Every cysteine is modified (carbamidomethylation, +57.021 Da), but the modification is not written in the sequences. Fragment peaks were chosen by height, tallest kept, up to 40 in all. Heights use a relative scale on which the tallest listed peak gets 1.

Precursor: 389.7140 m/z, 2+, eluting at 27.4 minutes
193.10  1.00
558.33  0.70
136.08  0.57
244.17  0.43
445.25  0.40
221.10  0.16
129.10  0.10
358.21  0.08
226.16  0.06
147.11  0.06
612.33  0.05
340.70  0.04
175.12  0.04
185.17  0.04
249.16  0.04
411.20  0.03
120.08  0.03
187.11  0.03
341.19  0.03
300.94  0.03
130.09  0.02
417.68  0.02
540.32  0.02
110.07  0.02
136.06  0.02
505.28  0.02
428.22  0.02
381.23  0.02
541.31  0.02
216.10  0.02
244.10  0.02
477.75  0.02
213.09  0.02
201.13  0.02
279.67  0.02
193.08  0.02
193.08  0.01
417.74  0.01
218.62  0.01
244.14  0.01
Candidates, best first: {"GYISNPK": "99%"}
Mods: none | Share of listed intensity explained: 86% | Cleavages seen: 5 of 6 | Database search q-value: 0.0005 | Protein: 33 kDa chaperonin (hslO, A0AAW9K0G2) | Measured neutral mass: 777.413 Da | Residues whose order the peaks leave open: G1-Y2
Fragment matches: [(193.10, "a2"), (558.33, "y5"), (136.08, "Imm-Y"), (244.17, "y2"), (445.25, "y4"), (221.10, "b2"), (129.10, "y1-H2O"), (358.21, "y3"), (226.16, "y2-H2O"), (147.11, "y1"), (130.09, "y1-NH3"), (540.32, "y5-H2O"), (428.22, "y4-NH3"), (541.31, "y5-NH3"), (201.13, "internal IS"), (279.67, "y5++")]

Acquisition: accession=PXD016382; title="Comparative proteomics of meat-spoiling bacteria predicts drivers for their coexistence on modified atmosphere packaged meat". Recorded for this sample: material: bacterial cells; medium: meat simulation medium; time: exponential growth phase. Protein cleavage by trypsin. How were the spectra acquired? On Q Exactive HF-X, using HCD.